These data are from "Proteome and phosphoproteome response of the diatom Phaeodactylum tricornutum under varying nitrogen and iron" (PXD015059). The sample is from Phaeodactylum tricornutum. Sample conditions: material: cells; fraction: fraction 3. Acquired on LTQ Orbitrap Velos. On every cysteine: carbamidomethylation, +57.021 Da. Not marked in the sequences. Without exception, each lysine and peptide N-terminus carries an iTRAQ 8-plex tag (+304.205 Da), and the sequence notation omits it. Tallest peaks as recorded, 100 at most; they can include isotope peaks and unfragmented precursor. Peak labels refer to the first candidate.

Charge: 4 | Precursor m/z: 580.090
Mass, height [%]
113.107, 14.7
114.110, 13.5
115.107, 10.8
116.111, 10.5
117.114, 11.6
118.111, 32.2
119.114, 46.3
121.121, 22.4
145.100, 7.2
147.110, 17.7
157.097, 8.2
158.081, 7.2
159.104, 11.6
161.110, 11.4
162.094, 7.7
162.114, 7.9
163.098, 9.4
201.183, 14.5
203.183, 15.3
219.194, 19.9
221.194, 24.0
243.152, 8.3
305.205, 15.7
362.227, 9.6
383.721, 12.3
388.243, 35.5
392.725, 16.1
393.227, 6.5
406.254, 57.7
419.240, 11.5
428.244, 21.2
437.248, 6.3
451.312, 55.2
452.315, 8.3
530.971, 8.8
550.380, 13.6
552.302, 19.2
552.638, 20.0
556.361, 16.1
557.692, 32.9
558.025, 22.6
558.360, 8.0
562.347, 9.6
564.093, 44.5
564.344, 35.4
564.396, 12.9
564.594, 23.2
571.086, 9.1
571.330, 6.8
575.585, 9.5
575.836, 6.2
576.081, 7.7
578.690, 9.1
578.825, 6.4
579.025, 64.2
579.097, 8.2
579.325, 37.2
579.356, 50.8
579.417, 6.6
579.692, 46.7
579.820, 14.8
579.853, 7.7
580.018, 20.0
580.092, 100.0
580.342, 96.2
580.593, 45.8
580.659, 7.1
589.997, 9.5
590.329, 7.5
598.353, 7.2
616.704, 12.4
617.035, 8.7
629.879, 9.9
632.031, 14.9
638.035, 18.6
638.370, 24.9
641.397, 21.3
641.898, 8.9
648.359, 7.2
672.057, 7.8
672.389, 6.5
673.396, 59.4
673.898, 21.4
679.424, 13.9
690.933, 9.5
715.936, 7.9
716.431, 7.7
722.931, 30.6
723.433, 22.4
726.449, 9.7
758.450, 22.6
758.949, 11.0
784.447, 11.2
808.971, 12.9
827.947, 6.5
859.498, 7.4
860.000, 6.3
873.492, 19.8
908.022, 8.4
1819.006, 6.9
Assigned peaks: y1+ = 451.312, y2+ = 564.396, y3+ = 679.424, y4++ = 556.361, y5++ = 629.879, y6++ = 673.396, y7++ = 722.931, y8++ = 758.450, y9++ = 808.971, y10++ = 859.498, y11++ = 908.022, y12+++ = 638.035, b1+ = 406.254, b6+ = 873.492, y6-CH4SO++ = 641.397, y7-CH4SO++ = 690.933, y8-CH4SO++ = 726.449, b5-H2O+ = 784.447, prec-CH4SO++++ = 564.093, prec-H2O++++ = 575.585, prec-NH3++++ = 575.836, prec++++ = 580.092, intact tag = 305.205, reporter ion = 113.107, reporter ion = 114.110, reporter ion = 115.107, reporter ion = 116.111, reporter ion = 117.114, reporter ion = 118.111, reporter ion = 119.114, reporter ion = 121.121, y1+ 13C = 452.315, prec-CH4SO++++ 13C = 564.344, prec-CH4SO++++ 13C2 = 564.594, prec-NH3++++ 13C = 576.081, prec++++ 13C = 580.342, prec++++ 13C2 = 580.593, y12+++ 13C = 638.370, y6-CH4SO++ 13C = 641.898, y6++ 13C = 673.898, y7++ 13C = 723.433, y8++ 13C = 758.949, y10++ 13C = 860.000
Leading candidate: TPPTTAVSM[+15.9949]KDIK
Conf.: almost certain, 99%
PTMs: oxidation on M9 | Calculated monoisotopic mass: 2316.3491 Da